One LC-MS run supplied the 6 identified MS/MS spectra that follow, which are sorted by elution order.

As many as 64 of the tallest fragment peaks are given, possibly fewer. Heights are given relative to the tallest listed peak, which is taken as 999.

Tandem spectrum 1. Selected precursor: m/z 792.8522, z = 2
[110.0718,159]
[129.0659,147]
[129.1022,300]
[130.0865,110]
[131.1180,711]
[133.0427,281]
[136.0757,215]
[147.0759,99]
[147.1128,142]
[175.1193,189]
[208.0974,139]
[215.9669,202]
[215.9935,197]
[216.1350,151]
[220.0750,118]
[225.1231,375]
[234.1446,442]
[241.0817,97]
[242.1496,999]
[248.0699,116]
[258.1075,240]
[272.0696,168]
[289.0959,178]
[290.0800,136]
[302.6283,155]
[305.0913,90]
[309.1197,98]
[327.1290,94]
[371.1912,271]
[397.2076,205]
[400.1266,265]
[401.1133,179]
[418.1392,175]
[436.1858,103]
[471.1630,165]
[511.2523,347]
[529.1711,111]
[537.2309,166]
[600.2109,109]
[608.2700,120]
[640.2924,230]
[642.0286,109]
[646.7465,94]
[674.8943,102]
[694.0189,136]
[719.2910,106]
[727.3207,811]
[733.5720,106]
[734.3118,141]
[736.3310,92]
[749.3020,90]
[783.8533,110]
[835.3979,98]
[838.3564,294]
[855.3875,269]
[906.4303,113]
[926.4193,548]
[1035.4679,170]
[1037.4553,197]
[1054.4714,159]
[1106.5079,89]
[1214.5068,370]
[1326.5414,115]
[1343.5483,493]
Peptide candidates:
1) IQEC(cam)QAQSENYSK - 0.99
Modifications: carbamidomethylation on C4
Share of listed intensity explained: 62%
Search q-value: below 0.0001
Peak assignments: y1-H2O+ = 129.1022, y1-NH3+ = 130.0865, immonium C(cam) = 133.0427, immonium Y = 136.0757, y1+ = 147.1128, y2-H2O+ = 216.1350, b2-NH3+ = 225.1231, y2+ = 234.1446, b2+ = 242.1496, internal-QE = 258.1075, internal-EC(cam)-H2O = 272.0696, internal-C(cam)Q = 289.0959, internal-EC(cam) = 290.0800, b3+ = 371.1912, y3+ = 397.2076, internal-QEC(cam)-H2O = 400.1266, internal-QEC(cam) = 418.1392, y4+ = 511.2523, y5+ = 640.2924, y6+ = 727.3207, parent-H2O++ = 783.8533, y7-NH3+ = 838.3564, y7+ = 855.3875, y8+ = 926.4193, y9-NH3+ = 1037.4553, y9+ = 1054.4714, y10+ = 1214.5068, y11+ = 1343.5483

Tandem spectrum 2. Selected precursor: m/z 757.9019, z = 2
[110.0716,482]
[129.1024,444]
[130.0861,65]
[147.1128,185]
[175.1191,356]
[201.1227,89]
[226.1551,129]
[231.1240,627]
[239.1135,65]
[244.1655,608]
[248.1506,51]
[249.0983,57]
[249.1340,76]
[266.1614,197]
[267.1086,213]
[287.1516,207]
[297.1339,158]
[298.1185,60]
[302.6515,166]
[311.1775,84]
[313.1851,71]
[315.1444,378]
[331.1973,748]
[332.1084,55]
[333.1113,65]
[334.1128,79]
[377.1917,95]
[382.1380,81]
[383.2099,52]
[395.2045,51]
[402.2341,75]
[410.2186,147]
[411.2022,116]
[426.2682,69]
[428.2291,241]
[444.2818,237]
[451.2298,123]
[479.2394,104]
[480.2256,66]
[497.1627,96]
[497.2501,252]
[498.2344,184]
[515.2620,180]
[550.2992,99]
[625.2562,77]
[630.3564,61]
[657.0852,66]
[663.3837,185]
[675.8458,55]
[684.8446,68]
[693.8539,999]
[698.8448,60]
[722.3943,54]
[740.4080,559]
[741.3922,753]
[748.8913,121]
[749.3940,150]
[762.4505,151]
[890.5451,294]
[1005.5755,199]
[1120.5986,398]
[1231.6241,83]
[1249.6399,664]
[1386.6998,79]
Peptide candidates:
1) KHEDDKVIVFER - 0.99
Modifications: none
Share of listed intensity explained: 40%
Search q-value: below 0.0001
Peak assignments: immonium H = 110.0716, y1+ = 175.1191, b2-H2O+ = 248.1506, b2-NH3+ = 249.1340, b2+ = 266.1614, b3-H2O+ = 377.1917, internal-HED = 382.1380, b3+ = 395.2045, y3+ = 451.2298, internal-HEDD = 497.1627, y4+ = 550.2992, b5+ = 625.2562, y5+ = 663.3837, y11-H2O++ = 684.8446, y11++ = 693.8539, parent-H2O++ = 748.8913, parent-NH3++ = 749.3940, y6+ = 762.4505, y7+ = 890.5451, y8+ = 1005.5755, y9+ = 1120.5986, y10-H2O+ = 1231.6241, y10+ = 1249.6399, y11+ = 1386.6998

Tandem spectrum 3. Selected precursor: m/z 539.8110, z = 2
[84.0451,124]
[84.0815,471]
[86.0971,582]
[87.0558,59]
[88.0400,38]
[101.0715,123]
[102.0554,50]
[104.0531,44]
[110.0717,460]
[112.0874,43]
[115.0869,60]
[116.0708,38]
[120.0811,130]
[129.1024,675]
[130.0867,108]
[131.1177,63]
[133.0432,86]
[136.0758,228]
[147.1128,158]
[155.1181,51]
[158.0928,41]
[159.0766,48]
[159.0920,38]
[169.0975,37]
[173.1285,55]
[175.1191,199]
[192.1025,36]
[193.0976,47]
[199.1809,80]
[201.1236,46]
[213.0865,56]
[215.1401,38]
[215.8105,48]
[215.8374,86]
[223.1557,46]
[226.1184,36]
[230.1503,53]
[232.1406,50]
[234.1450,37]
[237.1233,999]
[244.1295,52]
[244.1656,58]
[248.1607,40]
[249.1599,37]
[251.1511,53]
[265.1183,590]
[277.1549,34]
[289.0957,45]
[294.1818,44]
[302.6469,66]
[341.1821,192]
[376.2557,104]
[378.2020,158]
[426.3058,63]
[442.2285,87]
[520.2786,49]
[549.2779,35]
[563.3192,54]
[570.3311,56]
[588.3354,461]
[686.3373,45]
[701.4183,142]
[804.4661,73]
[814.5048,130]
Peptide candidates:
1) TYLLPDKTK - 0.99
Modifications: none
Share of listed intensity explained: 65%
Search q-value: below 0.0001
Peak assignments: immonium K-NH3 = 84.0815, immonium L/I = 86.0971, immonium D = 88.0400, y1-H2O+ = 129.1024, y1-NH3+ = 130.0867, immonium Y = 136.0758, y1+ = 147.1128, internal-PD = 213.0865, y2-H2O+ = 230.1503, a2+ = 237.1233, internal-DK = 244.1295, y2+ = 248.1607, internal-YL-CO = 249.1599, b2+ = 265.1183, internal-YL = 277.1549, internal-PDK = 341.1821, y3+ = 376.2557, b3+ = 378.2020, internal-PDKT = 442.2285, b5-H2O+ = 570.3311, b5+ = 588.3354, y6+ = 701.4183, y7+ = 814.5048

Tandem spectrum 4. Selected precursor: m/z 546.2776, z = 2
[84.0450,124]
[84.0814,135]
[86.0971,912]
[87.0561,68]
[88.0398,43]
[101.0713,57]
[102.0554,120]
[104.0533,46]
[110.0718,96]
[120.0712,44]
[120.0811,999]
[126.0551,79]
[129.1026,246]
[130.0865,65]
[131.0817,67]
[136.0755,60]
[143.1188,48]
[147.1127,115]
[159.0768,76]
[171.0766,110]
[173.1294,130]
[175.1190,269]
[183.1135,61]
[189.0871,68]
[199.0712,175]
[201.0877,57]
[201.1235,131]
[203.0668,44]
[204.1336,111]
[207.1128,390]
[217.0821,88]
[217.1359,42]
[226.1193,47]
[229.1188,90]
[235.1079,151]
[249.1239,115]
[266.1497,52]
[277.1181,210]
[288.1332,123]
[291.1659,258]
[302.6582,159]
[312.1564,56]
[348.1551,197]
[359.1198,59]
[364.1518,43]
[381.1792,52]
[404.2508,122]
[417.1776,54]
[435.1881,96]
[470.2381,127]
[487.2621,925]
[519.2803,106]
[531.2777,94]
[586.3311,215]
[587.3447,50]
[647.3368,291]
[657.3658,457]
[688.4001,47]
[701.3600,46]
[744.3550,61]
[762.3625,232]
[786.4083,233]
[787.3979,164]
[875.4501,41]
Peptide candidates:
1) ASFEAVPSQR - 0.99
Modifications: none
Share of listed intensity explained: 42%
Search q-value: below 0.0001
Peak assignments: immonium E-H2O = 84.0450, immonium Q = 101.0713, immonium E = 102.0554, immonium F = 120.0811, a2+ = 131.0817, b2+ = 159.0768, y1+ = 175.1190, b3-H2O+ = 288.1332, internal-FEA = 348.1551, internal-SFE = 364.1518, b4-H2O+ = 417.1776, b4+ = 435.1881, y4-NH3+ = 470.2381, y4+ = 487.2621, y5+ = 586.3311, y6+ = 657.3658, y7+ = 786.4083

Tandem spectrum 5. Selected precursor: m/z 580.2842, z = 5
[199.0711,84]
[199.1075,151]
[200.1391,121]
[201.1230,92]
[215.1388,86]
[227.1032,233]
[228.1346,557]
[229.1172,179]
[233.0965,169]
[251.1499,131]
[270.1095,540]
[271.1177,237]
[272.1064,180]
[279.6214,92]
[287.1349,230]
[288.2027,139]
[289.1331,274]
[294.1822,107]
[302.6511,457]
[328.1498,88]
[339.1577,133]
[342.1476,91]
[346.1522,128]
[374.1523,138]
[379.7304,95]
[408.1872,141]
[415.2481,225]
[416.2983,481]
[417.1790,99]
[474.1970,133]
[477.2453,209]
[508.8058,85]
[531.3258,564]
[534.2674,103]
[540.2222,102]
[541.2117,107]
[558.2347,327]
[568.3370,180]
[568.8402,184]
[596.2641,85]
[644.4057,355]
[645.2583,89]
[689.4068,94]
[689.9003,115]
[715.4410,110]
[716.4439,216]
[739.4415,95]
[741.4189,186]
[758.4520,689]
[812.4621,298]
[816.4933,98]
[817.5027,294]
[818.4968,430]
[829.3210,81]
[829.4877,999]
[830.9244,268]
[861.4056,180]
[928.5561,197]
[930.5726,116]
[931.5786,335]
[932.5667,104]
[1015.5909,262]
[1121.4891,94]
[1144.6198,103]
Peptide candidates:
1) C(cam)KPGDFGPELHPETGMESVANIDKLR - 0.90
Modifications: carbamidomethylation on C1
Share of listed intensity explained: 60%
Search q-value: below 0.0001
Peak assignments: internal-PE-CO = 199.1075, y3-NH3++ = 200.1391, internal-ID-CO = 201.1230, internal-PE = 227.1032, internal-NI = 228.1346, internal-ID = 229.1172, internal-LH = 251.1499, internal-PGD = 270.1095, b2-NH3+ = 272.1064, b5++ = 279.6214, y2+ = 288.2027, b2+ = 289.1331, internal-PET = 328.1498, y6++ = 379.7304, y7++ = 415.2481, y3+ = 416.2983, internal-PGDF = 417.1790, internal-PGDFG = 474.1970, internal-PELH = 477.2453, y4+ = 531.3258, b5-H2O+ = 540.2222, b5-NH3+ = 541.2117, b5+ = 558.2347, y5+ = 644.4057, internal-PETGME = 645.2583, y6-NH3+ = 741.4189, y6+ = 758.4520, y7-NH3+ = 812.4621, y7+ = 829.4877, y8+ = 928.5561, y9+ = 1015.5909

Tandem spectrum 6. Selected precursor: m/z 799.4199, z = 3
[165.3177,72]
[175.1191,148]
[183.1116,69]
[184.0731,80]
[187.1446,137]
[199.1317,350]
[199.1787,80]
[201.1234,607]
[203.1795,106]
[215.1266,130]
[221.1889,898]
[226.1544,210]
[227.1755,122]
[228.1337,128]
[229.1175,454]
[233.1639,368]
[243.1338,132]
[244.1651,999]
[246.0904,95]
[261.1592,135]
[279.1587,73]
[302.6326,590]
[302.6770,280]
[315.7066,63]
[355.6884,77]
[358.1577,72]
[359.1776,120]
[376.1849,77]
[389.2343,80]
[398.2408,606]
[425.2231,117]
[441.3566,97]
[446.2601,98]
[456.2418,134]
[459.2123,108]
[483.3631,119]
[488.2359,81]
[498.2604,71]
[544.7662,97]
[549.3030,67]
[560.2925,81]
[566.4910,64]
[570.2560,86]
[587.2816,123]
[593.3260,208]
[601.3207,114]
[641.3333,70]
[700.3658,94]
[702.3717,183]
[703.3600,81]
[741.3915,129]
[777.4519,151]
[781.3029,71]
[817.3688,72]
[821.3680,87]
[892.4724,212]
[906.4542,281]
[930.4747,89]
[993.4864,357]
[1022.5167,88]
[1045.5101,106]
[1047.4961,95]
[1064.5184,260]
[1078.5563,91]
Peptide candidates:
1) DLINMLFSTALLASGFTLEDPK - 0.99
Modifications: none
Share of listed intensity explained: 37%
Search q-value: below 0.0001
Peak assignments: a2+ = 201.1234, y2-H2O+ = 226.1544, b2+ = 229.1175, y2+ = 244.1651, internal-LED = 358.1577, y7++ = 425.2231, b4+ = 456.2418, y4+ = 488.2359, b5-NH3+ = 570.2560, b5+ = 587.2816, y5+ = 601.3207, b6+ = 700.3658, y6+ = 702.3717, y8+ = 906.4542, y9+ = 993.4864, y10-NH3+ = 1047.4961, y10+ = 1064.5184

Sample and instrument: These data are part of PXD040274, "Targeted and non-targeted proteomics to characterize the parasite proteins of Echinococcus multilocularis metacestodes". Sample organism: Echinococcus multilocularis. Recorded for this sample: material: metacestode vesicle tissue; method: nanoLC C18, Q Exactive, data-dependent label-free. The proteins were cleaved with trypsin. How were the ions fragmented? By HCD.